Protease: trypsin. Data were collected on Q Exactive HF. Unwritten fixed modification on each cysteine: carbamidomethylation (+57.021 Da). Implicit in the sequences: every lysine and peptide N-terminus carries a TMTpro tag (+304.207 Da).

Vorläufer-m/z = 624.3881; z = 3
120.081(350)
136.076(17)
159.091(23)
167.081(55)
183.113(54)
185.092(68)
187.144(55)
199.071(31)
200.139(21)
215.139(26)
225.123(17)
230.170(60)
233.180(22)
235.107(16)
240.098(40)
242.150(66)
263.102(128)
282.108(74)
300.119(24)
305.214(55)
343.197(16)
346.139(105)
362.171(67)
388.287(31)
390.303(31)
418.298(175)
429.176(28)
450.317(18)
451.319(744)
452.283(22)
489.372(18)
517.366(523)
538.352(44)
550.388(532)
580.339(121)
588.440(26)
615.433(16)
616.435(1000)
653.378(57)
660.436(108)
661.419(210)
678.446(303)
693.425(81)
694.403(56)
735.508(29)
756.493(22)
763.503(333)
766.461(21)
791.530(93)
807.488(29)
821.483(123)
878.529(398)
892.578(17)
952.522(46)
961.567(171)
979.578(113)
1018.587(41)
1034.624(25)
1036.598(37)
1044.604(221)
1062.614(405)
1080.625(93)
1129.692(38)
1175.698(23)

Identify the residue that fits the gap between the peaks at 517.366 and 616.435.
For a gap of 99.069, the match is valine (V), with residue mass 99.068.

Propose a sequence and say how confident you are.
* LVVFDTTLQVK: 0.99

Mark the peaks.
451.319 = y1, 550.388 = y2, 678.446 = y3, 791.530 = y4, 892.578 = y5, 418.298 = b1, 517.366 = b2, 616.435 = b3, 763.503 = b4, 878.529 = b5, 979.578 = b6, 1080.625 = b7, 660.436 = y3-H2O, 661.419 = y3-NH3, 961.567 = b6-H2O, 1062.614 = b7-H2O, 1175.698 = b8-H2O, 390.303 = a1, 489.372 = a2, 588.440 = a3, 735.508 = a4, 187.144 = int. TL-CO, 215.139 = int. TL, 235.107 = int. FD-CO, 242.150 = int. LQ, 263.102 = int. FD, 343.197 = int. TLQ, 362.171 = int. VFD, 120.081 = immonium F, 305.214 = whole tag
Probably co-isolated: FQIQMLLNEK/3 at m/z 624.70, with 580.339 = b2, 693.425 = b3, 694.403 = y3, 807.488 = y4, 821.483 = b4, 952.522 = b5